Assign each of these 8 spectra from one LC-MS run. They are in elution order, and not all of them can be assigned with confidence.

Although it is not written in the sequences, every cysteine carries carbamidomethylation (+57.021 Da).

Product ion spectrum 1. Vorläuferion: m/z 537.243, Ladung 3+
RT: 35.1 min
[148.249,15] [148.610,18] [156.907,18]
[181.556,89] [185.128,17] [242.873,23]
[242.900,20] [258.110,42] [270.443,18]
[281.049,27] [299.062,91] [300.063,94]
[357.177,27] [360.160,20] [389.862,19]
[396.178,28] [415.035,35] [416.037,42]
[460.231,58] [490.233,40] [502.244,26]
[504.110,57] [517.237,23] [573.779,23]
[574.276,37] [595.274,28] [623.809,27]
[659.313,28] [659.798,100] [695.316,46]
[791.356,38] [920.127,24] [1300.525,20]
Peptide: unknown

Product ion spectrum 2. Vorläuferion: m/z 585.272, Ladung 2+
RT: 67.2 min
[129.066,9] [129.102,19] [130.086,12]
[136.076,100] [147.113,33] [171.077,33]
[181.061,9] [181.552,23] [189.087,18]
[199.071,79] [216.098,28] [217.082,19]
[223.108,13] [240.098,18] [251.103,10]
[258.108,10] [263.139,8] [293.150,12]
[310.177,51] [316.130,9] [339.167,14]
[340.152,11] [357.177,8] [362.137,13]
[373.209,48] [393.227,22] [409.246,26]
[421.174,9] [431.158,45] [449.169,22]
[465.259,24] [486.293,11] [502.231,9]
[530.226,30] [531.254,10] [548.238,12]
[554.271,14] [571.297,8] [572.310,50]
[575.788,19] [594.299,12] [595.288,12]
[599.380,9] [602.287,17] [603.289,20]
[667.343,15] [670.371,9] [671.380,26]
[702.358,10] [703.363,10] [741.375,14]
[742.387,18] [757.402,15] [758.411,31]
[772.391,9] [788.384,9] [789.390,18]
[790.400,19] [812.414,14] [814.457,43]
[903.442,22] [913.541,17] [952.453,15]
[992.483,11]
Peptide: no confident match
Seems to contain ions of: EQVSQLLPEK (2+), giving y1 147.11, b2 258.11, b3 357.18, y3 373.21, y4 486.29, y5 599.38, y8 913.54

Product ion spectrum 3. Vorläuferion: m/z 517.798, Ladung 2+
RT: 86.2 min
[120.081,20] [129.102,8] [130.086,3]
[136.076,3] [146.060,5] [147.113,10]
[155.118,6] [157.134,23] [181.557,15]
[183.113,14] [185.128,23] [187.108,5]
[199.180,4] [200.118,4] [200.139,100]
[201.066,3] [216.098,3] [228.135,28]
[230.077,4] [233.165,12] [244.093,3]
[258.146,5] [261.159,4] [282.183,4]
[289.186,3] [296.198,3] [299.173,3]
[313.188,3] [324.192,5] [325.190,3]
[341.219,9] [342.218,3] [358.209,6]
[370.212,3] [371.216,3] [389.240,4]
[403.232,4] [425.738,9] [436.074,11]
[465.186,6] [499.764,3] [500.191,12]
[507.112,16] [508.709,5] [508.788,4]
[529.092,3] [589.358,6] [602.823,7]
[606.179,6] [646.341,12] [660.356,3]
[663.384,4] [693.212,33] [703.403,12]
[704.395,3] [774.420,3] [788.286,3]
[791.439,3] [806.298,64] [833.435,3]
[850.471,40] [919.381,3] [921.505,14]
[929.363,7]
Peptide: LAFNSLLEK - probable, 95%
Fragment annotation:
850.47 y7
185.13 b2
157.13 a2
120.08 Imm-F
921.51 y8
703.40 y6
147.11 y1
425.74 y7^2
129.10 y1-H2O
589.36 y5
258.15 y2-H2O
508.79 parent-H2O^2
389.24 y3
130.09 y1-NH3
833.44 y7-NH3

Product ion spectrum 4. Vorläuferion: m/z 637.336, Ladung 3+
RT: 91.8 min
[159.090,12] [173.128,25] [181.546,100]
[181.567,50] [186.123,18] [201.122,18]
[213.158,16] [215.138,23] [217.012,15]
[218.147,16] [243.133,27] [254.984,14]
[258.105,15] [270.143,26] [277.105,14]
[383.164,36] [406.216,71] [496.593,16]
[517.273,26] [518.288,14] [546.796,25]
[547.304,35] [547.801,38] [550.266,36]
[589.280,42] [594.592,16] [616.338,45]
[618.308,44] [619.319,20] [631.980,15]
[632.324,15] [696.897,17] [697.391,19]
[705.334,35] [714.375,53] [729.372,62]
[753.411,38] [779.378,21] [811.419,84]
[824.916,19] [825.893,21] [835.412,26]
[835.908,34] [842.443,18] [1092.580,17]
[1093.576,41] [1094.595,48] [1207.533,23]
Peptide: no reliable match

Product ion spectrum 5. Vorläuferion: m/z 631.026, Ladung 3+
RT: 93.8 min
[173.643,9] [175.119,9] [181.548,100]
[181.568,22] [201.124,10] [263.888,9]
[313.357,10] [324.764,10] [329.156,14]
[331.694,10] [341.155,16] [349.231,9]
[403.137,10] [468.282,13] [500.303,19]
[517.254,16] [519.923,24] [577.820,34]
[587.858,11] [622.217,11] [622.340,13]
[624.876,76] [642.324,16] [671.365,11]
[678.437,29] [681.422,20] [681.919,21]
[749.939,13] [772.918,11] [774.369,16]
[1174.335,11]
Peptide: unidentified

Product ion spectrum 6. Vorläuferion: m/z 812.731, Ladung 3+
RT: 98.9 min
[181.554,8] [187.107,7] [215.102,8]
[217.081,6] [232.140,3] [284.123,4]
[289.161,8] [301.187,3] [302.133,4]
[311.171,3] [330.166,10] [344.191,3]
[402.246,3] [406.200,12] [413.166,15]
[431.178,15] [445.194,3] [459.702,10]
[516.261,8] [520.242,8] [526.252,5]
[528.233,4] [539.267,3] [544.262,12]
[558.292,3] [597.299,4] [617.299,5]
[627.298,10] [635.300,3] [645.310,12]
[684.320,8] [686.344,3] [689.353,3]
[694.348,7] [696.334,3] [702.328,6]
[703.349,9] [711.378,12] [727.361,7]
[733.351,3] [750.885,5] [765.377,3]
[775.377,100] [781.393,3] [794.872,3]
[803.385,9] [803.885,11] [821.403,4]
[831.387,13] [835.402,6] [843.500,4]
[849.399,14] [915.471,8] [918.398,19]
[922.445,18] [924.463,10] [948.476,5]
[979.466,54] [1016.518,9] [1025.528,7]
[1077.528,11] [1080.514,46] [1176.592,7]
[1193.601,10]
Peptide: none found

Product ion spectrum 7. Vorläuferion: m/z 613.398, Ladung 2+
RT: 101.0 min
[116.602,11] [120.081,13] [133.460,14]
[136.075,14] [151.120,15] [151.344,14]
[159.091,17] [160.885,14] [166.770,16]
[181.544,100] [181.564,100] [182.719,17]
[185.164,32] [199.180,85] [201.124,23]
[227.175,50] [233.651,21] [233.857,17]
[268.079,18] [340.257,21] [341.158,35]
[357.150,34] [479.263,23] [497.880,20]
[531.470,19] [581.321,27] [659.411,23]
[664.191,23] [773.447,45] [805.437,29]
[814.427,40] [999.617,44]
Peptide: no peptide assigned

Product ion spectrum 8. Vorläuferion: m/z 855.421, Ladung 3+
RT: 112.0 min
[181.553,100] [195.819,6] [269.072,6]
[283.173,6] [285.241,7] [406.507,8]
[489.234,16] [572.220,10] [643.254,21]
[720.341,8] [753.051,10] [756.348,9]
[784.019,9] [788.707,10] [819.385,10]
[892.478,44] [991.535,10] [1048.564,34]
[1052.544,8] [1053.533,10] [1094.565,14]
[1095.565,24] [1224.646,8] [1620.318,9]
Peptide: unassigned

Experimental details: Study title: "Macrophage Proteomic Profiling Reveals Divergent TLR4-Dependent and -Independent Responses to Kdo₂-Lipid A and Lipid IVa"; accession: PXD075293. The analysed material came from Mus musculus. The digestion used trypsin. The instrument was LTQ Orbitrap Elite, and the fragmentation method was HCD.